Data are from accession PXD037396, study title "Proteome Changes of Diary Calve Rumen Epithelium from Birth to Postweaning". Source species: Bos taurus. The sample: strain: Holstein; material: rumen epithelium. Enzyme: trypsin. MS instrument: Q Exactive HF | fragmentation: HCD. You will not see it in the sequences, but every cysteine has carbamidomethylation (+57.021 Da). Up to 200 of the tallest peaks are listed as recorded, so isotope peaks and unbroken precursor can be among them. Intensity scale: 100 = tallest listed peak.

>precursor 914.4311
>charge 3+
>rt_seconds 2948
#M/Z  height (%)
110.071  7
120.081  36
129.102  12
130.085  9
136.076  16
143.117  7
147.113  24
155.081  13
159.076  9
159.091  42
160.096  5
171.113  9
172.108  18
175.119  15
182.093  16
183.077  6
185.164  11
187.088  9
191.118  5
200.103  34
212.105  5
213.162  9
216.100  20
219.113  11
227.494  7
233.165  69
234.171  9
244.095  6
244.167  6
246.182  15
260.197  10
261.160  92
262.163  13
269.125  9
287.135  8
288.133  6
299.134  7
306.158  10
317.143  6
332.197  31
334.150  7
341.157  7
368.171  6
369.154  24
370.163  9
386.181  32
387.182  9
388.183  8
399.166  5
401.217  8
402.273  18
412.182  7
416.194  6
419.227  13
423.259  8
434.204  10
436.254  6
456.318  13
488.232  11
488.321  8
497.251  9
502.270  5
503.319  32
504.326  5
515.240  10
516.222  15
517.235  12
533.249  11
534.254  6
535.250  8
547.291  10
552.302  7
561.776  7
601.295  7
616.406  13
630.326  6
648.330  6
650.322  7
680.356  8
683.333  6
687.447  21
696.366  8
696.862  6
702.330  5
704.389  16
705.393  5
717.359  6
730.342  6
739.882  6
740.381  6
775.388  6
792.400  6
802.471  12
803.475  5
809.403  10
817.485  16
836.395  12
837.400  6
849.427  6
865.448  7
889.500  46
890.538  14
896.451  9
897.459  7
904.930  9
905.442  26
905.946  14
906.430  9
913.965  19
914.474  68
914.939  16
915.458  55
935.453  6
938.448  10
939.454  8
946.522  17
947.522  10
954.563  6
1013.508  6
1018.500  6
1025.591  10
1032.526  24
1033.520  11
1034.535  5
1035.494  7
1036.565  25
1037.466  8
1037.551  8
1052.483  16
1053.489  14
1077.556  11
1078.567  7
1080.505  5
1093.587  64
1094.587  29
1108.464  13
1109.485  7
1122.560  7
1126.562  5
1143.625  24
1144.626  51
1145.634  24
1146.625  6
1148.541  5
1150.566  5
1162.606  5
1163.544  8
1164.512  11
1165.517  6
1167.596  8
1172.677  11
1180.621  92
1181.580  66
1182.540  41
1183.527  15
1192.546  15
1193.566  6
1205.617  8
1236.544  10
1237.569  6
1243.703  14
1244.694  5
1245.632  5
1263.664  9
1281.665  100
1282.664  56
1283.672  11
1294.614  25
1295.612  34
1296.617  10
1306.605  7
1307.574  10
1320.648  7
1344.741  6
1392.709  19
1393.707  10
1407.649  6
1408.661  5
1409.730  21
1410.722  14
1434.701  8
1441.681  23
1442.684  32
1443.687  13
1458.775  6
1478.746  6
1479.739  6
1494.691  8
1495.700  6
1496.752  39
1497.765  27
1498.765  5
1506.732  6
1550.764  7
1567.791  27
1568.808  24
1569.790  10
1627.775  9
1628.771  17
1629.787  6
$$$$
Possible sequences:
#1 SRELDECFAQANDQMEITDSLIR (confidence 0.90)
PTMs: only the fixed ones | Monoisotopic mass: 2740.2432 Da | Error: +10.3 ppm | Intensity explained: 7% | Backbone bonds with an ion: 13 of 22 | Protein: Desmoplakin (DSP, E1BKT9) | Location: 114-136 | Protein's organism: Bos taurus | Precursor neutral mass: 2740.271 Da
Peaks accounted for:
immonium F 120.081
y1 175.119
y4 488.321
b5 601.295
y6 704.389
y6 M+1 705.393
b6 730.342
y7 817.485
y8 946.522
y8 M+1 947.522
y9 1077.556
y9 M+1 1078.567
b9 1108.464
y10 1205.617
b10 1236.544
b11 1307.574
y11 1320.648
y12 1434.701
Probably mixed in: QAWFIENEEQEYIK [z=2] - y1 147.113, b2 200.103, y2 260.197, b3 386.181, y3 423.259, b4 533.249, y4 552.302, y6 809.403, y7 938.448, y10 1294.614, y11 1441.681, y12 1627.775